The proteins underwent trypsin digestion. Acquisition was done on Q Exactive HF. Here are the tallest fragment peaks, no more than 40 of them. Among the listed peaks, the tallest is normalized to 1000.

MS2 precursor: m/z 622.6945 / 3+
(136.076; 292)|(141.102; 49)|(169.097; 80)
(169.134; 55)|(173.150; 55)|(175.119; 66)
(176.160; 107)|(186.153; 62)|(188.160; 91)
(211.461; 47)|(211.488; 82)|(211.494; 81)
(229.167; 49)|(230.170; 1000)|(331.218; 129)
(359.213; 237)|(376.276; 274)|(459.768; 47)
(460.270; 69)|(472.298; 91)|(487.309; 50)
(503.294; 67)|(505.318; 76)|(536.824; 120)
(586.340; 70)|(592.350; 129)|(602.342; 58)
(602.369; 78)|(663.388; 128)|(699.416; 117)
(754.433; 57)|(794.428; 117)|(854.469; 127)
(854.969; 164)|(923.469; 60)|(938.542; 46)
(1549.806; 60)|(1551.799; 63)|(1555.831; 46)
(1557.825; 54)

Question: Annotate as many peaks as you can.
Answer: 376.276 = y1 | 505.318 = y2 | 592.350 = y3 | 663.388 = y4 | 794.428 = y5 | 923.469 = y6 | 754.433 = y9++ | 503.294 = y9+++ | 359.213 = b1 | 472.298 = b2 | 586.340 = b3 | 536.824 = b5++ | 602.342 = b6++ | 487.309 = y2-H2O | 331.218 = a1 | 230.170 = intact tag

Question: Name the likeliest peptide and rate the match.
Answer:
1. [TMT6plex]-ELNK[TMT6plex]EMASEK[TMT6plex], 99%